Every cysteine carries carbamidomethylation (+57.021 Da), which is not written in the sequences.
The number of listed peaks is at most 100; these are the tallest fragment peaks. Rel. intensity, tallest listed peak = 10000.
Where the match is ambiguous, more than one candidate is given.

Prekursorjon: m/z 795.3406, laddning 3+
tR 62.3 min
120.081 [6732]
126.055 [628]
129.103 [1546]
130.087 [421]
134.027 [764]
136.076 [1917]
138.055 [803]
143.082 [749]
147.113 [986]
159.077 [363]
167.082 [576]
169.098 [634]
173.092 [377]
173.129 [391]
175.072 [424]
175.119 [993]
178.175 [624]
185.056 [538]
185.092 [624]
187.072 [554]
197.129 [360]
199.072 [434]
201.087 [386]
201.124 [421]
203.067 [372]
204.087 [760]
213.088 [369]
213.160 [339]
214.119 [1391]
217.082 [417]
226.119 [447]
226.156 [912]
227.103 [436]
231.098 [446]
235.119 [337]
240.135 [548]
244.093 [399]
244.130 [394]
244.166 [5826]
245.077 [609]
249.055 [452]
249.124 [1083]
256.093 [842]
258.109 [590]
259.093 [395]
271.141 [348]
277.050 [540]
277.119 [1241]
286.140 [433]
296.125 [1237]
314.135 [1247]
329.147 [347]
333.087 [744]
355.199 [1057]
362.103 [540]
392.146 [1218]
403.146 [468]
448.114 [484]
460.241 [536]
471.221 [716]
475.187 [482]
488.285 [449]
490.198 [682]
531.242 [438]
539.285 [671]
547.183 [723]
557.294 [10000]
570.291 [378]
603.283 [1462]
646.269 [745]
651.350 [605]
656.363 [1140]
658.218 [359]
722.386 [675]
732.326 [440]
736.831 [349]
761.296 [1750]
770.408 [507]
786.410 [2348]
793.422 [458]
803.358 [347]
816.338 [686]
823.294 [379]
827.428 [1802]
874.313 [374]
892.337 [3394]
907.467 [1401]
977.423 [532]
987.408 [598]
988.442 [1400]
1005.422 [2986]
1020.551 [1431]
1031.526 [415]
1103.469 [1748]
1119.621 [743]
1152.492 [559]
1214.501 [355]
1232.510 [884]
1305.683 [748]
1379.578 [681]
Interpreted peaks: F immonium = 120.08 | y(1)-H2O = 129.10 | y(1)-NH3 = 130.09 | y(1) = 147.11 | int(SA) = 159.08 | int(PS-H2O) = 167.08 | int(AQ(+0.98)-CO) = 173.09 | a(2) = 175.07 | b(2)-H2O = 185.06 | int(PS) = 185.09 | int(VP) = 197.13 | int(SE-H2O) = 199.07 | int(AQ(+0.98)) = 201.09 | b(2) = 203.07 | int(SE) = 217.08 | y(2)-H2O = 226.16 | int(EP) = 227.10 | int(KD) = 244.13 | y(2) = 244.17 | int(ED) = 245.08 | int(FE-CO) = 249.12 | b(3)-H2O = 256.09 | int(FE) = 277.12 | int(PSE-H2O) = 296.13 | int(PSE) = 314.14 | int(DCG) = 333.09 | y(3)-H2O = 355.20 | int(DDM) = 362.10 | int(FED) = 392.15 | b(4) = 403.15 | int(DCGN(+0.98)) = 448.11 | y(4) = 460.24 | int(DDMI) = 475.19 | int(KDDM) = 490.20 | b(5) = 531.24 | y(5)-H2O = 539.29 | y(5) = 557.29 | b(6) = 646.27 | y(6) = 656.36 | b(7) = 761.30 | y(14)-H2O^2 = 803.36 | b(8) = 892.34 | a(9) = 977.42 | b(9)-H2O = 987.41 | y(9) = 988.44 | b(9) = 1005.42 | y(10) = 1103.47 | b(10) = 1152.49 | y(11)-H2O = 1214.50 | y(11) = 1232.51 | y(12) = 1379.58
Rank 1: DSAQ(+0.98)KDDMIFEDCGN(+0.98)VPSEPK [very strong, 99%]
Calculated mass: 2382.9832 Da
Precursor mass error: +7.0 ppm
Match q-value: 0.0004
Protein: Sodium/potassium-transporting ATPase subunit beta-1 (Atp1b1, P14094)
Protein's organism: Mus musculus

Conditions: The study develops StrucGP, an algorithm for interpreting site-specific N-glycan structures on intact glycopeptides from tandem mass spectra. Intact glycopeptides from mouse brain, Drosophila cells and a mixture of four standard glycoproteins were analysed, using different combinations of desalting and enrichment columns and exoglycosidase digestions (sialidase, fucosidase, hexosaminidase, galactosidase) to validate the structure assignments. Digestion was done with trypsin. Spectra were acquired by HCD fragmentation; the instrument was Orbitrap Fusion Lumos.